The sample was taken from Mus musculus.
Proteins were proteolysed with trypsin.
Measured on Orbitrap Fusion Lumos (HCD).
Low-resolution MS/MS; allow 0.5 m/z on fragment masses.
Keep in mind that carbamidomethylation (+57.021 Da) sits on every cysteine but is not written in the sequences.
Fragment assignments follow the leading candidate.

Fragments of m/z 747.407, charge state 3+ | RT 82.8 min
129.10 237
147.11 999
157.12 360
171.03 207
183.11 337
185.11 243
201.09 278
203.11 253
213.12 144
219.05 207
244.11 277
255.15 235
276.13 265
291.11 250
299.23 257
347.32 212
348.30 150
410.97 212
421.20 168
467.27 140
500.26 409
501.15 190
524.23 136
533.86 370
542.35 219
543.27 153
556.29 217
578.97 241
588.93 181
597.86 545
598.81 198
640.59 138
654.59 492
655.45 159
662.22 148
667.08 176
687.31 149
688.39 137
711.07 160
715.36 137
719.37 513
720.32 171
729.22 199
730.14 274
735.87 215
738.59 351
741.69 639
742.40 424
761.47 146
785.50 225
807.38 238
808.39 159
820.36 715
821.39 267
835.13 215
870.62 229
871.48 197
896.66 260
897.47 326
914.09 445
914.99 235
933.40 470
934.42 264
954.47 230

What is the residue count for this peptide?
20 residues in total.

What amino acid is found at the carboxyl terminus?
Arginine, i.e. R.

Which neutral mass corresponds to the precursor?
Subtract 1.00728 from the m/z and multiply the result by 3: 2239.199 Da.

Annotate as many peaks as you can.
129.10: a1, 157.12: y1-18, 203.11: y3^2, 276.13: y2, 299.23: b5^2, 467.27: y8^2 or b9-18^2, 500.26: b4, 533.86: b10^2, 588.93: b11-18^2, 597.86: b11^2, 654.59: b12^2, 662.22: y5, 711.07: b13^2, 719.37: y6, 720.32: y6+i, 741.69: precursor-18^3, 761.47: b14^2, 807.38: b7, 808.39: b7+i, 820.36: y7, 821.39: y7+i, 933.40: y8, 934.42: y8+i

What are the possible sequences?
RPVFPPLSGDQLLTGKEETR, very strong

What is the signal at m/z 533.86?
The peak at m/z 533.86 comes from b10^2, that is, the first 10 residues (RPVFPPLSGD), charge 2+.

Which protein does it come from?
RNA-binding protein PNO1 (Pno1, Q9CPS7), residues 53 to 72.